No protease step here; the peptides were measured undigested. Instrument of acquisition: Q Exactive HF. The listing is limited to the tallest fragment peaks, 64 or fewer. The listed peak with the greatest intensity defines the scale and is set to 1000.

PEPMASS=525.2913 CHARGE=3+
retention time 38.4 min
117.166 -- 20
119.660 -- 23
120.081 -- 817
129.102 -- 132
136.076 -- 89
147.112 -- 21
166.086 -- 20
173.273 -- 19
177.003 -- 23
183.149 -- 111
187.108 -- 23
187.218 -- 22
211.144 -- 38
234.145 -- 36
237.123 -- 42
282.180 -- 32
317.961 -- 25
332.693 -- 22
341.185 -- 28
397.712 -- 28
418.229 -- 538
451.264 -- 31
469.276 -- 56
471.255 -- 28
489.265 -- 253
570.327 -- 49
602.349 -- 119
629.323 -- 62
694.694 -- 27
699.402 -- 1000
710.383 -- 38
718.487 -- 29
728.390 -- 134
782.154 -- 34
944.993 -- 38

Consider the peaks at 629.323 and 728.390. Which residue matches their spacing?
The residue mass of valine (V) is 99.068, which matches the gap of 99.067.

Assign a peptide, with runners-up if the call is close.
* ASTKGPSVFPLAPSSK [0.99]

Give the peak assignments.
- y(7), 699.402
- imm F, 120.081
- y(4), 418.229
- y(5), 489.265
- b(8), 728.390
- y(1)-H2O, 129.102
- y(6), 602.349
- internal PL-CO, 183.149
- b(7), 629.323
- b(8)-H2O, 710.383
- internal PL, 211.144
- y(2), 234.145
- internal PLA, 282.180
- y(5)-H2O, 471.255
- internal SV, 187.108
- y(1), 147.112

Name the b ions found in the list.
b7 and b8.

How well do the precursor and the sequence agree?
Calculated m/z: 525.2910; error: +0.6 ppm.